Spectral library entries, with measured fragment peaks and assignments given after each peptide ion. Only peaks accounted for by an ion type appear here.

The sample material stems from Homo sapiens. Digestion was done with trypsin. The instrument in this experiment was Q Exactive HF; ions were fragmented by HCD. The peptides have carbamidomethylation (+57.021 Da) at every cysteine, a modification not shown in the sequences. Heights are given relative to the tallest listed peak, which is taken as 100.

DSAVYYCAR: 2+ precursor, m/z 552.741
131.081:21 [internal SA-CO]
136.076:70 [imm Y]
143.118:33 [internal AV-CO]
159.076:24 [internal SA]
171.113:16 [internal AV]
175.071:16 [a2]
175.119:58 [y1]
185.055:45 [b2-H2O]
203.066:18 [b2]
256.092:93 [b3-H2O]
274.103:53 [b3]
406.189:11 [y3]
569.248:42 [y4]
732.312:100 [y5]
831.380:32 [y6]
902.418:12 [y7]
Probability correct: 0.99